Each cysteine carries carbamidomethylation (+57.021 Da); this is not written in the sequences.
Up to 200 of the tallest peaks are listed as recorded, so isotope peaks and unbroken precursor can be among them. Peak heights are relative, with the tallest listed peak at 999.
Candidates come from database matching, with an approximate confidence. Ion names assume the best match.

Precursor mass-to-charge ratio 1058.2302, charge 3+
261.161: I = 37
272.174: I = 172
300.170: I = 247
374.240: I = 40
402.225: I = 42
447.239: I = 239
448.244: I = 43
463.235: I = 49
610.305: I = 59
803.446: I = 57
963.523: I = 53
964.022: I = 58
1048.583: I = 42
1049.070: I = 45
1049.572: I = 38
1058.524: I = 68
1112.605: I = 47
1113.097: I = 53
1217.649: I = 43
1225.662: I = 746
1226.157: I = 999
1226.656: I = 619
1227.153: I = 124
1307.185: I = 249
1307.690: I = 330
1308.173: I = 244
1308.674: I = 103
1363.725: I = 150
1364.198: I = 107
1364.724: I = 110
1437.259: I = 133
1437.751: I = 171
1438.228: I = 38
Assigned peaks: 261.161 = internal LF, 272.174 = a2+, 300.170 = b2+, 374.240 = internal LFI, 402.225 = y6++, 447.239 = b3+, 448.244 = b3+ isotope, 803.446 = y6+, 963.523 = y17++, 964.022 = y17++ isotope, 1048.583 = y19++, 1112.605 = y20++, 1225.662 = y22++, 1226.157 = y22++ isotope, 1226.656 = y22++ 2nd isotope, 1227.153 = y22++ 3rd isotope, 1307.185 = y23++, 1307.690 = y23++ isotope, 1363.725 = y24++, 1437.259 = y25++, 1437.751 = y25++ isotope
Best match: WLFIYPEQGIATVNELALPVDRPVEFR, probability 0.90
Formula: C150H226N36O40; Matched intensity: 83%; Bonds covered: 8 of 26; Precursor neutral mass: 3171.669 Da; Residues the ladder does not order: W1-L2, P6-E7, G9-I10, A11-D21, R22-R27

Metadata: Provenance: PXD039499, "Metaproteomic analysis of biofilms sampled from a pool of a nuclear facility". Sample details: organism: biofilm bacterial community (Sphingomonas, Caulobacter, Acidovorax); material: biofilm scraped from pool wall; setting: storage pool for radioactive materials in a nuclear facility. The proteins were cleaved with trypsin. Measured on Q Exactive HF.